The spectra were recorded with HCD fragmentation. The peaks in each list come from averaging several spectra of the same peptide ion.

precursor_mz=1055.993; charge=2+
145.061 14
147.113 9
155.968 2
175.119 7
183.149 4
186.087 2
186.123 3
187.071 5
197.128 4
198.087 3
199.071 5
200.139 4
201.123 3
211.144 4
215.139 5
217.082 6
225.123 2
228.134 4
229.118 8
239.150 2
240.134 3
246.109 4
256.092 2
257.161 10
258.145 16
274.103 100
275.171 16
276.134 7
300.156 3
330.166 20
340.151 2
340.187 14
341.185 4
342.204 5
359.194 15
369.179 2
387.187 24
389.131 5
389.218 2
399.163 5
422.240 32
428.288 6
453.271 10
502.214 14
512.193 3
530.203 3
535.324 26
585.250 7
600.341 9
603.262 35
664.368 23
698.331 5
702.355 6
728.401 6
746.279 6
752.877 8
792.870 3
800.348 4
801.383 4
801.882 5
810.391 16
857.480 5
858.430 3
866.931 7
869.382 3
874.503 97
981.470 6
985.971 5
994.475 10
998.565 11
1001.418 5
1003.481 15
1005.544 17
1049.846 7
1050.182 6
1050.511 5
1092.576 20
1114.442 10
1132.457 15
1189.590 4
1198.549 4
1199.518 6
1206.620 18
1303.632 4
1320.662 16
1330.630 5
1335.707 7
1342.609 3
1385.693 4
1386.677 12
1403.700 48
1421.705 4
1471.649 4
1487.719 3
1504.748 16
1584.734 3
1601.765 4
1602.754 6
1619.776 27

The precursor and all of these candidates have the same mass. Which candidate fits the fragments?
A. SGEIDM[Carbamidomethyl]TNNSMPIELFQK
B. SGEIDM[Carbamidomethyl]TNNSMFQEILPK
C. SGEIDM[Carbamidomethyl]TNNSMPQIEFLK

SGEIDM[Carbamidomethyl]TNNSMPIELFQK, labeled A.

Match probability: 98%
Matched peaks: y1 +K 147.11; y2 +Q 275.17; y3 +F 422.24; y4 +L 535.32; y5 +E 664.37; y7 +PI 874.50; y8 +M 1005.54; y9 +S 1092.58; y10 +N 1206.62; y11 +N 1320.66; y12 +T 1421.71; b2 +SG 145.06; b3 +E 274.10; b4 +I 387.19; b5 +D 502.21; y2-18 257.16; y2-17 258.15; y7-17 857.48; y10-17 1189.59; y11-17 1303.63; y12-18 1403.70; y12-18(2+) 702.36; y17-18(2+) 1003.48; b3-18 256.09; b4-18 369.18; a3 246.11; a4 359.19; int PI-28 183.15; int GE 187.07; int ID-28 201.12; int PI 211.14; int ID 229.12; int FQ 276.13; int GEI 300.16; int PIE 340.19; int LFQ 389.22; int PIEL 453.27; int PIELF 600.34; int PIELFQ 728.40; int PIE M+1 341.19